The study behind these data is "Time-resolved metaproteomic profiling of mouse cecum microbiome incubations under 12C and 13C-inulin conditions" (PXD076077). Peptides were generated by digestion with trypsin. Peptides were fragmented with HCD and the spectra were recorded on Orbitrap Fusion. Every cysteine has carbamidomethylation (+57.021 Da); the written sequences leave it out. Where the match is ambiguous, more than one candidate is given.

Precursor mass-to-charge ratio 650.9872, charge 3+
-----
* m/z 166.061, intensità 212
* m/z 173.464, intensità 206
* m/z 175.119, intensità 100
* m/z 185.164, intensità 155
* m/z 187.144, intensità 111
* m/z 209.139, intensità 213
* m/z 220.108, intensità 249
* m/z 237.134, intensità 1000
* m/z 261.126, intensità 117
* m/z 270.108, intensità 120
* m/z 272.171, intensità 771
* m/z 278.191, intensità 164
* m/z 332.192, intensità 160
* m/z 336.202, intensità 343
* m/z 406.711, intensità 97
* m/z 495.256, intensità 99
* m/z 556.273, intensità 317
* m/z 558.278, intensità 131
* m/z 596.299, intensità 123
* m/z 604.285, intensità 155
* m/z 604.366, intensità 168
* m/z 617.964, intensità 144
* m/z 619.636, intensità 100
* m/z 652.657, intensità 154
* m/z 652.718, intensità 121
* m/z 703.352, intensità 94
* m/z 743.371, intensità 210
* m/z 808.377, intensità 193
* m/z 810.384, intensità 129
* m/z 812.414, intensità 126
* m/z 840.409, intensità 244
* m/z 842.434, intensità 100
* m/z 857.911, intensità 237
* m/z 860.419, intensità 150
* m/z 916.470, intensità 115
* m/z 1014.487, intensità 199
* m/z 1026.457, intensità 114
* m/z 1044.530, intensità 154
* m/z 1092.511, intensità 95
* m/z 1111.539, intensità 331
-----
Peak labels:
- 332.192: y_3 +GQK
- 495.256: y_4 +Y
- 596.299: y_5 +T
- 743.371: y_6 +F
- 842.434: y_7 +V
- 1014.487: y_9 +GD
- 1111.539: y_10 +P
- 556.273: y_10^2
- 808.377: y_14^2
- 857.911: y_15^2 +V
- 617.964: y_16^3 +H
- 237.134: b_2 +VH
- 336.202: b_3 +V
- 703.352: b_6 +HTE
- 840.409: b_7 +H
- 810.384: b_14^2
- 209.139: a_2
- 812.414: a_7
- 270.108: int PGD
Top candidate: VHVHTEHPGDVFTYGQK [very strong]
Chemical formula: C88H127N25O26 | Theoretical neutral mass: 1949.9384 Da | Precursor error: +0.7 ppm | Intensity explained: 55% | Backbone bonds with an ion: 11 of 16 | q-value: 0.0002 | Order taken from the database: H4-E6, G9-D10, G15-K17